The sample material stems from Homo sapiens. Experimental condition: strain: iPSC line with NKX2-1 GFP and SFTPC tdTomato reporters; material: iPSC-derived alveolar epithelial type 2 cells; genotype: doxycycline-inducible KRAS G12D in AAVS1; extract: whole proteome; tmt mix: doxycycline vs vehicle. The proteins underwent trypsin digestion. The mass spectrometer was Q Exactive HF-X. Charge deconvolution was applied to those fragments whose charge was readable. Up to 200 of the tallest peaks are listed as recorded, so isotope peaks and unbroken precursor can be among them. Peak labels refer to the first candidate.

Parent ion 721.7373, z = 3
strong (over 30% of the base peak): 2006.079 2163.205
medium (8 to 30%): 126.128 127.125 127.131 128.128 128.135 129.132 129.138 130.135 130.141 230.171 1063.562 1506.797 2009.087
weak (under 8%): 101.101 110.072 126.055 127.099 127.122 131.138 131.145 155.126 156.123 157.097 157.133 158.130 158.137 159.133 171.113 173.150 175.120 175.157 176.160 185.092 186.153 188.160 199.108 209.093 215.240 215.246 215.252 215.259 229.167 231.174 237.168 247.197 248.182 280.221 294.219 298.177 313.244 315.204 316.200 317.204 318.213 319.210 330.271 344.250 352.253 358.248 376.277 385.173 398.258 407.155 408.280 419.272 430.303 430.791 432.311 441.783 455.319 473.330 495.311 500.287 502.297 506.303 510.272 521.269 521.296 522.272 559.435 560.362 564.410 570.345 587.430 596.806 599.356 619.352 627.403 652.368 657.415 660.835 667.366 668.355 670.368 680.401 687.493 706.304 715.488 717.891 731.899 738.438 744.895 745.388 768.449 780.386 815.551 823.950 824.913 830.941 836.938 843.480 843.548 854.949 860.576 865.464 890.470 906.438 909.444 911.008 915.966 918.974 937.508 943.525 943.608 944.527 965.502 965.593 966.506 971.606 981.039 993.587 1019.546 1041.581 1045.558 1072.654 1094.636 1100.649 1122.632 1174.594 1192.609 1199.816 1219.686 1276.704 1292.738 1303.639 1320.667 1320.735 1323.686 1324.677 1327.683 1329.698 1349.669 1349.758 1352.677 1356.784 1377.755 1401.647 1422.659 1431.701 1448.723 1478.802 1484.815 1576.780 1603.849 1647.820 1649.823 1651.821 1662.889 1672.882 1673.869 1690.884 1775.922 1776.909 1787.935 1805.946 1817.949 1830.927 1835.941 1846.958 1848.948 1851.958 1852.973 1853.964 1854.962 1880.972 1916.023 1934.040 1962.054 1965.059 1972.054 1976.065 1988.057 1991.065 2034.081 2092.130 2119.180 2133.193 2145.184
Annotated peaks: 376.277 y1, 473.330 y2, 237.168 y2^2, 560.362 y3, 657.415 y4, 843.480 y6, 944.527 y7, 1041.581 y8, 521.296 y8^2, 1192.609 y9, 596.806 y9^2, 1320.667 y10, 660.835 y10^2, 1448.723 y11, 1576.780 y12, 587.430 b1, 294.219 b1^2, 715.488 b2, 358.248 b2^2, 843.548 b3, 971.606 b4, 1122.632 b5, 1219.686 b6, 1320.735 b7, 1377.755 b8, 1506.797 b9, 1603.849 b10, 1690.884 b11, 1787.935 b12, 455.319 y2-H2O, 768.449 y5-H2O, 1174.594 y9-H2O, 1303.639 y10-NH3, 1431.701 y11-NH3, 780.386 y12-NH3^2, 744.895 b9-H2O^2, 745.388 b9-NH3^2, 1672.882 b11-H2O, 1673.869 b11-NH3, 836.938 b11-H2O^2, 559.435 a1, 687.493 a2, 815.551 a3, 943.608 a4, 1094.636 a5, 1292.738 a7, 1349.758 a8, 1478.802 a9, 1662.889 a11, 2163.205 precursor, 230.171 intact tag, 126.128 tag reporter, 127.122 tag reporter, 127.125 tag reporter, 127.131 tag reporter, 128.128 tag reporter, 128.135 tag reporter, 129.132 tag reporter, 129.138 tag reporter, 130.135 tag reporter, 130.141 tag reporter, 131.138 tag reporter, 131.145 tag reporter, 231.174 intact tag isotope
Likeliest peptide: (tmt)-K(tmt)QQQEPTGEPSPK(tmt) with a sodium ion in place of a proton (+21.982 Da); the site is not settled (0.40); else other (0.60)